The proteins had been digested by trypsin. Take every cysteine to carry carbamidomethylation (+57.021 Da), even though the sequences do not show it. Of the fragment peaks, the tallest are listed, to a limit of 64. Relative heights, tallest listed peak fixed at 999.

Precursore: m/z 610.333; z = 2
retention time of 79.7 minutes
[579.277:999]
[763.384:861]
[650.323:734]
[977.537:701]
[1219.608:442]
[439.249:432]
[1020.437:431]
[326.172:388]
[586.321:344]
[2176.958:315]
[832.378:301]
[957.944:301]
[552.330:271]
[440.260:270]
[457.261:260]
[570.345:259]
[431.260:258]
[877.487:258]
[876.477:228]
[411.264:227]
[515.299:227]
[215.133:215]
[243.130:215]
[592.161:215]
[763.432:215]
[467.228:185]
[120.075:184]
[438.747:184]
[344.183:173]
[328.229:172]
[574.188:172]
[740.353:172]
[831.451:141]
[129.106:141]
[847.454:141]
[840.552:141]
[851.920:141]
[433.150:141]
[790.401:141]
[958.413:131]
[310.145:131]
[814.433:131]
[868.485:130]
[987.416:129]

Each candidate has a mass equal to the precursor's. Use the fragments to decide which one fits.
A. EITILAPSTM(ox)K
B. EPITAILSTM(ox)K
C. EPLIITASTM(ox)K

Choose A, EITILAPSTM(ox)K. b and y ions matched in the spectrum: 9 for A, 0 for B and 0 for C.

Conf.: 99%
Annotation:
m/z 243.130: b2
m/z 326.172: b3-H2O
m/z 344.183: b3
m/z 438.747: y8^2
m/z 439.249: b4-H2O
m/z 457.261: b4
m/z 552.330: b5-H2O
m/z 570.345: b5
m/z 579.277: y5
m/z 650.323: y6
m/z 763.384: y7
m/z 876.477: y8
m/z 977.537: y9